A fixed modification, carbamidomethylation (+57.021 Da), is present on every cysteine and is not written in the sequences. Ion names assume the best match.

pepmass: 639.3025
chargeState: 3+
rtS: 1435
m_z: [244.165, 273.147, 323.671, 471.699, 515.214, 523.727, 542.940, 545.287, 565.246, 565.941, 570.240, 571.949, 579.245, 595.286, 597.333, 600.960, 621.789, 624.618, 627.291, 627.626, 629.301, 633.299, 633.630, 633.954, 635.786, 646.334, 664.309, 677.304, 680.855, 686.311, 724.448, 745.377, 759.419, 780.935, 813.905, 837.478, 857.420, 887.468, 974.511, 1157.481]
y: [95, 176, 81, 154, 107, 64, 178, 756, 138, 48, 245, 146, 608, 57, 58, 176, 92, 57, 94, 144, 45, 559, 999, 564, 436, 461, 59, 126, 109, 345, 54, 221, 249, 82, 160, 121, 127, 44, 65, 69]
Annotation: 545.29 y(4), 273.15 y(4)(2+), 646.33 y(5), 323.67 y(5)(2+), 759.42 y(6), 974.51 y(8), 680.86 y(11)(2+), 745.38 y(12)(2+), 813.91 y(13)(2+), 542.94 y(13)(3+), 857.42 y(14)(2+), 571.95 y(14)(3+), 600.96 y(15)(3+), 471.70 b(8)(2+), 515.21 b(9)(2+), 1157.48 b(10), 579.25 b(10)(2+), 635.79 b(11)(2+), 686.31 b(12)(2+), 570.24 b(10)-H2O(2+), 677.30 b(12)-H2O(2+), 633.30 precursor-H2O(3+), 633.63 precursor-NH3(3+)
Interpretation: DSSHERTESQLTPCIR (confidence 99%)
Molecular formula: C76H126N26O30S
Monoisotopic mass: 1914.8854 Da
Precursor mass error: +0.1 ppm
Share of listed intensity explained: 78%
Residues whose order the peaks leave open: R6-E8, P13-R16

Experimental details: Recorded for this sample: run type: standard. Tandem mass spectra were obtained by HCD. These are synthetic peptides, not a digest.